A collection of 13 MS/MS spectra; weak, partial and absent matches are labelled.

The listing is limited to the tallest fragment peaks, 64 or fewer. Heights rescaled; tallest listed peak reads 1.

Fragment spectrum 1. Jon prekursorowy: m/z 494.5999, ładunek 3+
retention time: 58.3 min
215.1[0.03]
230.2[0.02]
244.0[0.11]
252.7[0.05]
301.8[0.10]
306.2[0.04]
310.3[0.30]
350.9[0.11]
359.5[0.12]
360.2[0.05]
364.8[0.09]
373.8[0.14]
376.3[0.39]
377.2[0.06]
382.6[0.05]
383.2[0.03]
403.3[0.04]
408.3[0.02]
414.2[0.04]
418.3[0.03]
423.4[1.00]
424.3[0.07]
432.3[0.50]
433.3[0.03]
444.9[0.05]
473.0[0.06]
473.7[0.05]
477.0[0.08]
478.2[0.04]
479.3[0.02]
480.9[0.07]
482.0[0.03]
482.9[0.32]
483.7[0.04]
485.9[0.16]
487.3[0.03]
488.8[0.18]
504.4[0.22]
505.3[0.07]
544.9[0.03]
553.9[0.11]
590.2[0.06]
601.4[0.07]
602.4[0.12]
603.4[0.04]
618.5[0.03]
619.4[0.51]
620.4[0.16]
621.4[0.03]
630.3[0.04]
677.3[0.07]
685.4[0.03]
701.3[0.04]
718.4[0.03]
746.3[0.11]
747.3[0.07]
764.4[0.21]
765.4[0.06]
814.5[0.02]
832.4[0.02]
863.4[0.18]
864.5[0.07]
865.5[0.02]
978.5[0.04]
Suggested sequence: (tmt)-SGSESSVDQK(tmt)
Conf.: firm, 99%
Alternative assignments: none found
Bonds covered: 6 of 9; Precursor neutral mass: 1480.778 Da
Annotated peaks: b7-H2O^2+ = 423.4; y3 = 619.4; b7^2+ = 432.3; y1 = 376.3; y3^2+ = 310.3; y2 = 504.4; b6 = 764.4; b7 = 863.4; precursor-H2O^3+ = 488.8; y3 13C = 620.4; b6-H2O^2+ = 373.8; y3-NH3 = 602.4; b6-H2O = 746.3; b9^2+ = 553.9; y3-H2O = 601.4; b5 = 677.3; b7 13C = 864.5; b6-H2O 13C = 747.3; y2 13C = 505.3; y1 13C = 377.2; b4 = 590.2; b6 13C = 765.4; y5^2+ = 403.3; y3-NH3 13C = 603.4; b8 = 978.5; y4 = 718.4

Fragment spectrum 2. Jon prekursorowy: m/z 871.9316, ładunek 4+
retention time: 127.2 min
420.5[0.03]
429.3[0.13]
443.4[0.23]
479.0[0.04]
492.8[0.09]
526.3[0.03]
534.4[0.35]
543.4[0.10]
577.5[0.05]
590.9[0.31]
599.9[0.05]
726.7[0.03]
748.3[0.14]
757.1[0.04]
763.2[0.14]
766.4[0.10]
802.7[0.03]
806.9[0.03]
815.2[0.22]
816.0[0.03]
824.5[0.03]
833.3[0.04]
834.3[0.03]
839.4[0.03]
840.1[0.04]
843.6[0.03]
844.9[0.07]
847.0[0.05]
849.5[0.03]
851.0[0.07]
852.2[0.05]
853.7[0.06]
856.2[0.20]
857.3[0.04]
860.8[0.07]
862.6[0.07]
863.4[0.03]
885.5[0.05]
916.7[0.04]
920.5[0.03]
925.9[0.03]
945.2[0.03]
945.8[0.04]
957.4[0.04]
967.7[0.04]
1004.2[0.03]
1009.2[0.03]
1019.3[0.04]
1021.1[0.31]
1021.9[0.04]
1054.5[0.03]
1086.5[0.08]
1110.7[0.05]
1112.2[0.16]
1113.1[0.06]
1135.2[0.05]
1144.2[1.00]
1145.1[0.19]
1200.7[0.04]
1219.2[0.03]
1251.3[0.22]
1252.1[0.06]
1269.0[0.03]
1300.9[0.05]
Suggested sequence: (tmt)-FLSNGHVTIPGQQDK(tmt)DM(ox)FQETMEAMR
Conf.: tentative, 55%
Alternative assignments: (tmt)-FLSNGHVTIPGQQDK(tmt)DMFQETM(ox)EAMR, speculative, 20%; (tmt)-FLSNGHVTIPGQQDK(tmt)DMFQETMEAM(ox)R, speculative, 10%
Precursor neutral mass: 3483.697 Da
Annotated peaks under the best match: y17^2+ = 1144.2; b8-H2O^2+ = 534.4; b9-H2O^2+ = 590.9; b6^2+ = 443.4; y19^2+ = 1251.3; b5 = 748.3; y17^3+ = 763.2; b8^2+ = 543.4; b7^2+ = 492.8; b14^2+ = 862.6; b6 = 885.5; b3 = 577.5; y18^2+ = 1200.7

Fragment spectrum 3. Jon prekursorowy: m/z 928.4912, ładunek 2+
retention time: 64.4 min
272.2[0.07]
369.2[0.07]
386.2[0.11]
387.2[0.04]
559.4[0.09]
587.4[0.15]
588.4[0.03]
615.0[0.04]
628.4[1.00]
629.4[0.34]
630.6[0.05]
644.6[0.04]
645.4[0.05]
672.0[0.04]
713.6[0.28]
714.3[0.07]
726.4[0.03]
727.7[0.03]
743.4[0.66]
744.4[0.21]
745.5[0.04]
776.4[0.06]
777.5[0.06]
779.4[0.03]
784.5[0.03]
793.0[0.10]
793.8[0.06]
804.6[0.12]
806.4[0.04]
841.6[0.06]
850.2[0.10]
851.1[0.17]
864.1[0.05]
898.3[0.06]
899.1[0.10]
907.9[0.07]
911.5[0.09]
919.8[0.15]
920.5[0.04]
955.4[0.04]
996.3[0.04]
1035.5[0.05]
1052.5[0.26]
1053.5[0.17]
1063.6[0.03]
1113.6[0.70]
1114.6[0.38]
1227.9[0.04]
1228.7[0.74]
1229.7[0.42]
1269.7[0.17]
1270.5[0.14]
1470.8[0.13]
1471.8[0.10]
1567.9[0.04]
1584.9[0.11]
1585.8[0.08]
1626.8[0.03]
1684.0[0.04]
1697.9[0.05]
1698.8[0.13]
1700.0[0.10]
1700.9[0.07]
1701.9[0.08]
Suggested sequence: (tmt)-K(tmt)GC(cam)PPDDIENPR
Conf.: firm, 99%
Alternative assignments: none found
Bonds covered: 8 of 11; Precursor neutral mass: 1854.968 Da
Annotated peaks: y5 = 628.4; b7 = 1228.7; b6 = 1113.6; y6 = 743.4; b7 13C = 1229.7; b6 13C = 1114.6; y5 13C = 629.4; y9 = 1052.5; y6 13C = 744.4; y11 = 1269.7; y9 13C = 1053.5; precursor-H2O^2+ = 919.8; b1 = 587.4; y11 13C = 1270.5; b9 = 1470.8; b3 = 804.6; y3 = 386.2; b10 = 1584.9; b9 13C = 1471.8; b10^2+ = 793.0; a1 = 559.4; b10 13C = 1585.8; y3-NH3 = 369.2; y2 = 272.2; a3 = 776.4; y9-NH3 = 1035.5; b2 = 644.6; b7^2+ = 615.0; b10-NH3 = 1567.9; y8 = 955.4; y3 13C = 387.2; y6-NH3 = 726.4; b1 13C = 588.4

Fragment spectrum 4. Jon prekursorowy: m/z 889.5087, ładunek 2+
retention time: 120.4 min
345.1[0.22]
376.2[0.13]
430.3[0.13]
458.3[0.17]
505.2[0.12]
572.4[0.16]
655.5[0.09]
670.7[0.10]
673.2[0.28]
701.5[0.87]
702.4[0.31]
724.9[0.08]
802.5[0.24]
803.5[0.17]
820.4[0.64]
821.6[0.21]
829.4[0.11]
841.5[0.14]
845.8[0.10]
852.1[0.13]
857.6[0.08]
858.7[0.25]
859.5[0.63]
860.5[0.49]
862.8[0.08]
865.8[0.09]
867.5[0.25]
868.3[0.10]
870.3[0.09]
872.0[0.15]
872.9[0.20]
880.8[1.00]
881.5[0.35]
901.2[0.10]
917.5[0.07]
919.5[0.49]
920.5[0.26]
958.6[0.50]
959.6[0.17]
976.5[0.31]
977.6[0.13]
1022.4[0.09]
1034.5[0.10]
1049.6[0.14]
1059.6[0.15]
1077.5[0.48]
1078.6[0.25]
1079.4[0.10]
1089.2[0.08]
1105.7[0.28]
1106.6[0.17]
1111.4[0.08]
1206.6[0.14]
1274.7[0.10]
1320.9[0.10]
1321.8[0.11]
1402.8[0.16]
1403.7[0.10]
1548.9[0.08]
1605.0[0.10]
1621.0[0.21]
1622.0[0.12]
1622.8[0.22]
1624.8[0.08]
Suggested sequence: (tmt)-DINTFVGTPVEK(tmt)
Conf.: firm, 99%
Alternative assignments: none found
Bonds covered: 9 of 11; Precursor neutral mass: 1777.003 Da
Annotated peaks: precursor-H2O^2+ = 880.8; y4 = 701.5; b5 = 820.4; y6 = 859.5; y7 = 958.6; b6 = 919.5; b8 = 1077.5; b7 = 976.5; y4 13C = 702.4; y8 = 1105.7; b6 13C = 920.5; b8 13C = 1078.6; y5 = 802.5; b1 = 345.1; b5 13C = 821.6; y8 13C = 1106.6; b2 = 458.3; y7 13C = 959.6; b3 = 572.4; b11 = 1402.8; b8-H2O = 1059.6; y9 = 1206.6; a8 = 1049.6; y6-H2O = 841.5; b7 13C = 977.6; y1 = 376.2; a2 = 430.3; y10 = 1320.9; b11 13C = 1403.7

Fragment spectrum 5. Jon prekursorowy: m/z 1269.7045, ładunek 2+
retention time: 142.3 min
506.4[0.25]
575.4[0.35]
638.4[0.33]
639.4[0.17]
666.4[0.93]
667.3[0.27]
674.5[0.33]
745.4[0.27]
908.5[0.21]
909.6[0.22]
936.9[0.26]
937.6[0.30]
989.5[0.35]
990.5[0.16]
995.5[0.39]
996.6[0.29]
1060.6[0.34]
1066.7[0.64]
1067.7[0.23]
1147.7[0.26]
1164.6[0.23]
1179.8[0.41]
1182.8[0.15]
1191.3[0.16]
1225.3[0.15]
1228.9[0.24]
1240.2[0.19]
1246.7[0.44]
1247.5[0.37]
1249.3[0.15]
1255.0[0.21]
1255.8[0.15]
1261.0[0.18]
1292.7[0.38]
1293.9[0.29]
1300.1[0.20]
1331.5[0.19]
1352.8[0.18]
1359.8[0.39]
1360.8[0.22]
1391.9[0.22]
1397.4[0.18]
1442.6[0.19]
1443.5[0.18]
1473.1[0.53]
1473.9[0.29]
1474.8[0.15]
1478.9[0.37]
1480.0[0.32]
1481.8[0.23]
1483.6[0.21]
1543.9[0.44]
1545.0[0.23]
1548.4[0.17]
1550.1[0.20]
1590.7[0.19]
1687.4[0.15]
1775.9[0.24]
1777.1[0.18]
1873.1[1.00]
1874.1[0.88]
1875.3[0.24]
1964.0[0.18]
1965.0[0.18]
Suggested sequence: (tmt)-IYC(cam)PPEASVLLASYAVQAK(tmt)
Conf.: firm, 99%
Alternative assignments: none found
Bonds covered: 12 of 18; Precursor neutral mass: 2537.394 Da
Annotated peaks: y16 = 1873.1; b3 = 666.4; y16 13C = 1874.1; y8 = 1066.7; b12 = 1543.9; b9 = 1246.7; y9 = 1179.8; y7 = 995.5; b10 = 1359.8; y10 = 1292.7; y12 = 1478.9; y3 = 575.4; b6 = 989.5; b7 = 1060.6; y4 = 674.5; a3 = 638.4; y12 13C = 1480.0; y10 13C = 1293.9; y7 13C = 996.6; b4-H2O or y5 = 745.4; b3 13C = 667.3; b8 = 1147.7; b2 = 506.4; b14-H2O or y15 = 1775.9; b12 13C = 1545.0; y8 13C = 1067.7; y11 = 1391.9; b10 13C = 1360.8; y6 = 908.5; y13 = 1550.1; b16 = 1964.0; b16 13C = 1965.0; precursor-H2O^2+ = 1261.0; b6 13C = 990.5

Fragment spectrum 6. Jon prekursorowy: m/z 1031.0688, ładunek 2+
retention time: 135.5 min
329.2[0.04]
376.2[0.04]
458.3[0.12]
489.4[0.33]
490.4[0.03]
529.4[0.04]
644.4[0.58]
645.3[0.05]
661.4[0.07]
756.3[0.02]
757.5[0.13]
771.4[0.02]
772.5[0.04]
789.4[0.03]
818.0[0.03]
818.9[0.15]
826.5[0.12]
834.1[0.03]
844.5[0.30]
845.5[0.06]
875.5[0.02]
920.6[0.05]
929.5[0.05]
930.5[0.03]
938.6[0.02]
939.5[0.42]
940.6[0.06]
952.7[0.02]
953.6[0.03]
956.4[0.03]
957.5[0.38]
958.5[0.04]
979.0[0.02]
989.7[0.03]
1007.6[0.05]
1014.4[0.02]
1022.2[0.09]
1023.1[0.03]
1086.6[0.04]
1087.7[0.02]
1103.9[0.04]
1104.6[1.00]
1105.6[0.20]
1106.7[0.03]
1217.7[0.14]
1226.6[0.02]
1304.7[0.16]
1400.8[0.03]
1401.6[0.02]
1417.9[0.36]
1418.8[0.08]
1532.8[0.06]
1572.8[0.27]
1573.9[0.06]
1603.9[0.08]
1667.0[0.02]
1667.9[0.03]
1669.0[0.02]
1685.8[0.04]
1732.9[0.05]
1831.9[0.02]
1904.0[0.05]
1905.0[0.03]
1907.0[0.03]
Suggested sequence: (tmt)-VEADLSLPSMQGDLK(tmt)
Conf.: firm, 98%
Alternative assignments: none found
Bonds covered: 13 of 14; Precursor neutral mass: 2060.123 Da
Annotated peaks: y8 = 1104.6; b4 = 644.4; b7-H2O = 939.5; b7 = 957.5; y11 = 1417.9; y2 = 489.4; b6 = 844.5; b13 = 1572.8; y8 13C = 1105.6; y10 = 1304.7; y9 = 1217.7; b5 = 757.5; b6-H2O = 826.5; b2 = 458.3; precursor-H2O^2+ = 1022.2; y11 13C = 1418.8; y13 = 1603.9; y4 = 661.4; b13 13C = 1573.9; y12 = 1532.8; b7-H2O 13C = 940.6; b6 13C = 845.5; y14 = 1732.9; y7 = 1007.6; a7 = 929.5; b4 13C = 645.3; y6 = 920.6; b7 13C = 958.5; y5-NH3 = 772.5; b3 = 529.4; b14 = 1685.8; y1 = 376.2; b1 = 329.2; y8-H2O = 1086.6; b14-H2O = 1667.9; y5 = 789.4; y2 13C = 490.4; y5-H2O = 771.4

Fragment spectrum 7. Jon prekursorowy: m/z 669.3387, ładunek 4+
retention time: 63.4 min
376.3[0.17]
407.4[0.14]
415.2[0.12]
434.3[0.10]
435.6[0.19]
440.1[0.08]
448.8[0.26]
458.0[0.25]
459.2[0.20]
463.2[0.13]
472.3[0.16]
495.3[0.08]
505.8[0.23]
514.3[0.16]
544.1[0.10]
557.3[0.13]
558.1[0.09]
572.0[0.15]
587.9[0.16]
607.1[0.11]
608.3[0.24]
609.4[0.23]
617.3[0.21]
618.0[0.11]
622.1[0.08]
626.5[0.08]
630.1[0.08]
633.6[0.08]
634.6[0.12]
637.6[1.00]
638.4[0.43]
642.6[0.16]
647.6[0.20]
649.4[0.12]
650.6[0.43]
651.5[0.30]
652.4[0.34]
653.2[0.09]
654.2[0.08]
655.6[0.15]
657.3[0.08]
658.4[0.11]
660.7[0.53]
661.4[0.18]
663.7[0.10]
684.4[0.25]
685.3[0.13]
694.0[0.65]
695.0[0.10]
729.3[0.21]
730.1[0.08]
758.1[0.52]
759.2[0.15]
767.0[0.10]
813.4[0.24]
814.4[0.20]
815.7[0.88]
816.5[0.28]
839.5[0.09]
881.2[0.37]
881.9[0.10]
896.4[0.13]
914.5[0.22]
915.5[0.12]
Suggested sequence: (tmt)-GQGPDETMDGASGENEHK(tmt)K(tmt)
Conf.: firm, 99%
Alternative assignments: none found
Bonds covered: 10 of 18; Precursor neutral mass: 2673.326 Da
Annotated peaks: y11^2+ = 815.7; y8^2+ = 694.0; y10^2+ = 758.1; y7^2+ = 650.6; y12^2+ = 881.2; b5 = 684.4; b6 = 813.4; b7 = 914.5; y1 = 376.3; b3 = 472.3; b7-H2O = 896.4; b5 13C = 685.3; b7 13C = 915.5; b2 = 415.2

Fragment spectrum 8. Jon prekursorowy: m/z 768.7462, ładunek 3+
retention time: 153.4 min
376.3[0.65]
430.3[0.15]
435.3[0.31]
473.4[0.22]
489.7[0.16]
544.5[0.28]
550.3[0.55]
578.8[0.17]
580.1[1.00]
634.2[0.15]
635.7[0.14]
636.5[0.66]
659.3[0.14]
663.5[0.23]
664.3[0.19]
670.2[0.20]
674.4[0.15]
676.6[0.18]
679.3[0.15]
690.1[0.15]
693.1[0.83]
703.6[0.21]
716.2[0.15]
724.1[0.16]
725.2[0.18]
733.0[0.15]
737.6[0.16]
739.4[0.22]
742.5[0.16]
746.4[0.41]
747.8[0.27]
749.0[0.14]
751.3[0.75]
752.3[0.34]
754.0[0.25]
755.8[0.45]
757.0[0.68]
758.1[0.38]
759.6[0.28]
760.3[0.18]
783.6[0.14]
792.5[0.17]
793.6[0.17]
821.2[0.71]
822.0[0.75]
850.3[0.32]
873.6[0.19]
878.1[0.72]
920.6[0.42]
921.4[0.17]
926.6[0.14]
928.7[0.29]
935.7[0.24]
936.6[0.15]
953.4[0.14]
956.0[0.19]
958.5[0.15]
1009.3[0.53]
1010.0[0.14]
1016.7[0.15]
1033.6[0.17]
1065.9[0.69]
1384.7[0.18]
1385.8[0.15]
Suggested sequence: (tmt)-SDLEANVEALIQEIDFLR
Conf.: good, 90%
Alternative assignments: none found
Bonds covered: 11 of 17; Precursor neutral mass: 2303.217 Da
Annotated peaks: b9^2+ = 580.1; b11^2+ = 693.1; b14^2+ = 878.1; b13^2+ = 821.2; b17^2+ = 1065.9; b12^2+ = 757.0; b10^2+ = 636.5; y4 = 550.3; b16^2+ = 1009.3; y7 = 920.6; y3 = 435.3; b15^2+ = 935.7; y5 = 663.5; b11 = 1384.7; y8 = 1033.6; y6 = 792.5; y7 13C = 921.4; b7 = 958.5; b4 = 674.4; b11 13C = 1385.8; b15-H2O^2+ = 926.6

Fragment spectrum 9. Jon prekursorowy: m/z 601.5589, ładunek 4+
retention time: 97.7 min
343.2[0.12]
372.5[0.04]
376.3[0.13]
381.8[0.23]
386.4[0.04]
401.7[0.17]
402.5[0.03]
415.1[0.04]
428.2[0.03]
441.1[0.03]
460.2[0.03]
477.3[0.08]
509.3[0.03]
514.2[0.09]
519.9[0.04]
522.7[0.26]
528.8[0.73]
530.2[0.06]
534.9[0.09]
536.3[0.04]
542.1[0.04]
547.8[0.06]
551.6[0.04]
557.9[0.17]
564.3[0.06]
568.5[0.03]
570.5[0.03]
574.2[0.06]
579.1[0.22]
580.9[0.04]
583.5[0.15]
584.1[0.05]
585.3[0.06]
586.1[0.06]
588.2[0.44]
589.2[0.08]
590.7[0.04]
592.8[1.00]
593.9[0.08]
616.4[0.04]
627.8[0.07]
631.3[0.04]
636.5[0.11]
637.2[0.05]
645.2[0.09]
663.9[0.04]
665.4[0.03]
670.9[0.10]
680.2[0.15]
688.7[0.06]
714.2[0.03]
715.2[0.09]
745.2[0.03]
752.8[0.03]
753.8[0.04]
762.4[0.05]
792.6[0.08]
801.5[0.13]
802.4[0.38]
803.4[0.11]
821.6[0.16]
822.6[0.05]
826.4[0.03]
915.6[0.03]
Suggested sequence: (tmt)-IPC(cam)DSPQSDPVDTPTSTK(tmt)
Conf.: firm, 99%
Alternative assignments: none found
Bonds covered: 9 of 17; Precursor neutral mass: 2402.206 Da
Annotated peaks: y9^2+ = 588.2; b5 = 802.4; y5^2+ = 381.8; b5^2+ = 401.7; b8^2+ = 557.9; b13^2+ = 821.6; y1 = 376.3; y13^2+ = 801.5; b1 = 343.2; y10-H2O^2+ = 636.5; b5 13C = 803.4; y10^2+ = 645.2; y2 = 477.3; y3 = 564.3; y5 = 762.4; y4 = 665.4

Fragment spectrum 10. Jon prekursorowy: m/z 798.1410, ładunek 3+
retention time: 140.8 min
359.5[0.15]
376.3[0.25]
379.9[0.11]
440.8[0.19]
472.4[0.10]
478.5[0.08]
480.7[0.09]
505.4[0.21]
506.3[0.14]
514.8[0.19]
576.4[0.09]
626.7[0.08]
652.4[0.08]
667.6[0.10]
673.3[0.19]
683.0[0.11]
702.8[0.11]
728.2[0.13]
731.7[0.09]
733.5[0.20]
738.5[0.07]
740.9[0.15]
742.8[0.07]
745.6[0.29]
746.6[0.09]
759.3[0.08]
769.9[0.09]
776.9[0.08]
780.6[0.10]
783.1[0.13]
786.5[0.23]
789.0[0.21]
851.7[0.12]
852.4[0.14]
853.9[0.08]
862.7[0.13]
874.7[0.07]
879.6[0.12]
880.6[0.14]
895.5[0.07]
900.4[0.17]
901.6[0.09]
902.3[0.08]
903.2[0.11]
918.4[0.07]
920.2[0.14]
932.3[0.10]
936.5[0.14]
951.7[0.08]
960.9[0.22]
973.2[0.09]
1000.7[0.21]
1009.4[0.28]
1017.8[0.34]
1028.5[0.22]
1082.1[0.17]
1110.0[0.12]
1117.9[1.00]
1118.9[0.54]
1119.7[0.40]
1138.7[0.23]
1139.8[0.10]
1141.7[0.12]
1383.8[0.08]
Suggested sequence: (tmt)-EISNLNQLIEEFK(tmt)K(tmt)
Conf.: firm, 99%
Alternative assignments: none found
Bonds covered: 12 of 13; Precursor neutral mass: 2391.401 Da
Annotated peaks: y13^2+ = 1017.8; y1 = 376.3; y5 = 1138.7; b5 = 786.5; b7 = 1028.5; y4^2+ = 505.4; y2 = 733.5; y3^2+ = 440.8; b7^2+ = 514.8; b4 = 673.3; b6 = 900.4; y3 = 880.6; b8 = 1141.7; y7^2+ = 683.0; y5 13C = 1139.8; b2 = 472.4; b6 13C = 901.6; b10 = 1383.8

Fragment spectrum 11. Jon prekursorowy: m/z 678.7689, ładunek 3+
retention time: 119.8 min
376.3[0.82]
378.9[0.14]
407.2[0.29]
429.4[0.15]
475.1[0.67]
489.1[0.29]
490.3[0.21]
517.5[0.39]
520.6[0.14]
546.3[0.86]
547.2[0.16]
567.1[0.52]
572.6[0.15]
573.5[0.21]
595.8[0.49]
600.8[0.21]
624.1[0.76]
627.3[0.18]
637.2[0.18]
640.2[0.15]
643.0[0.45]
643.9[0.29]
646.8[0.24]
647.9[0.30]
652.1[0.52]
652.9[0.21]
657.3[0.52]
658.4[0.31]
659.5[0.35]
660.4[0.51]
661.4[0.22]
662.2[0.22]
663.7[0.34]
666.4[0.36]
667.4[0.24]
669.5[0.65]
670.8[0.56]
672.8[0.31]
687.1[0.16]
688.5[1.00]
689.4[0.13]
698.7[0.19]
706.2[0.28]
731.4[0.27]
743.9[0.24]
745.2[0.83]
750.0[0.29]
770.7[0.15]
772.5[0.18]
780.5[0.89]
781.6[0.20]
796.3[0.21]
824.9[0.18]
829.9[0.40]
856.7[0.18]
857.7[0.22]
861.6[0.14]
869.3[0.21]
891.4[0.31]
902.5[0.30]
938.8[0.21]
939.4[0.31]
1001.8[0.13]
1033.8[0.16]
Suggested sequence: (tmt)-K(tmt)LLYGVNEIAVK(tmt)
Conf.: firm, 99%
Alternative assignments: none found
Bonds covered: 8 of 11; Precursor neutral mass: 2033.285 Da
Annotated peaks: b8^2+ = 688.5; b10^2+ = 780.5; y3 = 546.3; b9^2+ = 745.2; y1 = 376.3; b7^2+ = 624.1; b6^2+ = 567.1; b11^2+ = 829.9; b5^2+ = 517.5; y4 = 659.5; precursor-H2O^3+ = 672.8; y6 = 902.5; b3^2+ = 407.2; y3 13C = 547.2; b5 = 1033.8

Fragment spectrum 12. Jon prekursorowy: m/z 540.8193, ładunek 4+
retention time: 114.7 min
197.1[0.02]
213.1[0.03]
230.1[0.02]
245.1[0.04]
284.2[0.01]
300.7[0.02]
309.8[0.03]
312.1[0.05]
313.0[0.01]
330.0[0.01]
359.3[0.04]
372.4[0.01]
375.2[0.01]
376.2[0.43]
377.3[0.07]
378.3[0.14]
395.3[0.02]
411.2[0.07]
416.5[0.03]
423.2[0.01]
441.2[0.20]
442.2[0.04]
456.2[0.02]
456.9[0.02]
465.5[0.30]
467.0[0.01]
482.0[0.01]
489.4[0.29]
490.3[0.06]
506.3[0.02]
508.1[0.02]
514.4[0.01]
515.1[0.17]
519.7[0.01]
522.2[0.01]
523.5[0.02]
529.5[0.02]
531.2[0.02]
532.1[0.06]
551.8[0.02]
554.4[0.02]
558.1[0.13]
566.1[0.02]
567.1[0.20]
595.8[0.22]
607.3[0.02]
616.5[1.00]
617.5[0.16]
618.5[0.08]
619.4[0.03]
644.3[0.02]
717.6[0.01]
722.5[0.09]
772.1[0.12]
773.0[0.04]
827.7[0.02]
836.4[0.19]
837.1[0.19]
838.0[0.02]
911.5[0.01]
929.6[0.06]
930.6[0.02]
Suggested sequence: (tmt)-VEGEMK(tmt)VPDVEIK(tmt)
Conf.: firm, 99%
Alternative assignments: none found
Bonds covered: 6 of 12; Precursor neutral mass: 2159.248 Da
Annotated peaks: b7^2+ = 616.5; y1 = 376.2; y6^2+ = 465.5; y2 = 489.4; b6^2+ = 567.1; b11^2+ = 836.4; y7^2+ = 515.1; b10^2+ = 772.1; b9^2+ = 722.5; y1 13C = 377.3; y6 = 929.6; y2 13C = 490.3; y3^2+ = 309.8; y6 13C = 930.6

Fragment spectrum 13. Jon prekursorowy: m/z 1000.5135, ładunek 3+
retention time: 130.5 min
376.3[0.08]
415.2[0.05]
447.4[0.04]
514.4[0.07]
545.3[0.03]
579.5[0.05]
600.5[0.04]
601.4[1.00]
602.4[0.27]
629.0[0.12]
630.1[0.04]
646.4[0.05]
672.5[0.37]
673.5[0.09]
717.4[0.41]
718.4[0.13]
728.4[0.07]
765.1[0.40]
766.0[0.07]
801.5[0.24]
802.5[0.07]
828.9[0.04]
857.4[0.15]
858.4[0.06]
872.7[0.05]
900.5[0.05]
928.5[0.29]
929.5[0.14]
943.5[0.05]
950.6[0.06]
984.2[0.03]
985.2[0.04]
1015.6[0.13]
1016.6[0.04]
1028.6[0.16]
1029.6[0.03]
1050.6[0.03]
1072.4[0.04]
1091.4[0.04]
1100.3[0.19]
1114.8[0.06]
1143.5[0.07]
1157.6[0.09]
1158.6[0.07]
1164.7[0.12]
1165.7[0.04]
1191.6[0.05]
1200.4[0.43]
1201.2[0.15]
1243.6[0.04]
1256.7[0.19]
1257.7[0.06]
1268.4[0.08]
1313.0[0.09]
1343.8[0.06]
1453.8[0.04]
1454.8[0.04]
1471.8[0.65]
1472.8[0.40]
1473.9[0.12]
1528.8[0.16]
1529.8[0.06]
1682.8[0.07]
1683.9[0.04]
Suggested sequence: (tmt)-TDVTAPDVEVSQPGMEVDVEAPGAK(tmt)
Conf.: firm, 99%
Alternative assignments: none found
Bonds covered: 17 of 24; Precursor neutral mass: 2998.519 Da
Annotated peaks: y4 = 601.4; b12 = 1471.8; b21^2+ = 1200.4; b5 = 717.4; y13^2+ = 765.1; b12 13C = 1472.8; y5 = 672.5; y4 13C = 602.4; y6 = 801.5; b10 = 1256.7; b19^2+ = 1100.3; y13 = 1528.8; b8 = 1028.6; y8 = 1015.6; b5 13C = 718.4; b20^2+ = 1164.7; b10^2+ = 629.0; b9 = 1157.6; y5 13C = 673.5; b24^2+ = 1313.0; b23-H2O^2+ = 1268.4; y1 = 376.3; b9 13C = 1158.6; y6 13C = 802.5; b10 13C = 1257.7; y13 13C = 1529.8; b11 = 1343.8; y9 = 1114.8; y15^2+ = 872.7; y7 = 900.5; b4 = 646.4; b16^2+ = 943.5; y10 = 1243.6; y8 13C = 1016.6; b12-NH3 = 1454.8; y2 = 447.4; b12-H2O = 1453.8; b8 13C = 1029.6; b18^2+ = 1050.6; b3 = 545.3; b17-H2O^2+ = 984.2

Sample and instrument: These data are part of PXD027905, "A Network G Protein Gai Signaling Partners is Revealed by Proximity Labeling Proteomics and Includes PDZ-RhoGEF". Material from Homo sapiens was analysed. Reduction with DTT, chloroacetamide alkylation, trypsin digestion, C18 desalting, TMT10plex labeling, pooled, high-pH reversed-phase fractionation into 8 fractions; nano-LC C18 50 cm, Orbitrap Fusion, multinotch SPS-MS3 quantitation. enzyme=trypsin. The spectra come from Orbitrap Fusion, and fragmentation was by CID. Low-resolution MS/MS; allow 0.5 m/z on fragment masses.